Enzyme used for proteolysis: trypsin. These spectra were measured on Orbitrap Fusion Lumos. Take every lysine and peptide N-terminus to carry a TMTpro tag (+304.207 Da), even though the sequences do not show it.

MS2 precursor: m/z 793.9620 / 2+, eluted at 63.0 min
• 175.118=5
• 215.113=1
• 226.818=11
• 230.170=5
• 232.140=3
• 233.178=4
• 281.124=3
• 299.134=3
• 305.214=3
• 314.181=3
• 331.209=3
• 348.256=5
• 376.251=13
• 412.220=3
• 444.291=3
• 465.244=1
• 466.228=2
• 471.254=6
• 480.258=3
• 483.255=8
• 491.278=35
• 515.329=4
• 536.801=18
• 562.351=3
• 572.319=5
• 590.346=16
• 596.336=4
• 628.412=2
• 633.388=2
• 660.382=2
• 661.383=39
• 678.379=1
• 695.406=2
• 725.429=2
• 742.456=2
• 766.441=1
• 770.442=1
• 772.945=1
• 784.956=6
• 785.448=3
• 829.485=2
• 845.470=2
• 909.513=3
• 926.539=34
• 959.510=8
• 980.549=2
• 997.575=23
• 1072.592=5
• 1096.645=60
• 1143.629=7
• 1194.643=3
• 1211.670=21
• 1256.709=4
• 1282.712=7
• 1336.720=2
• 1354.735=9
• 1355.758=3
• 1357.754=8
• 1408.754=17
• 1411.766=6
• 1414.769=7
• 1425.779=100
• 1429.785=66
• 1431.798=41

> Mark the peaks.
y_1 175.118
y_2 232.140
y_3 331.209
y_4 444.291
y_5 515.329
y_6 628.412
y_7 742.456
y_8 829.485
y_9 926.539
y_10 997.575
y_11 1096.645
y_12 1211.670
b_1 376.251
b_2 491.278
b_3 590.346
b_4 661.383
b_6 845.470
b_7 959.510
b_8 1072.592
b_9 1143.629
b_10 1256.709
y_2-17 215.113
y_3-17 314.181
y_7-17 725.429
y_9-17 909.513
y_10-17 980.549
y_12-17 1194.643
a_1 348.256
a_3 562.351
a_4 633.388
parent-18^2+ 784.956
parent-17^2+ 785.448
int. PSN-18 281.124
int. PSN 299.134
int. PSNL 412.220
int. PSNLA 483.255
int. PSNLAI 596.336
intact tag 305.214

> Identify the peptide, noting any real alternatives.
ADVAPSNLAIVGR (99%)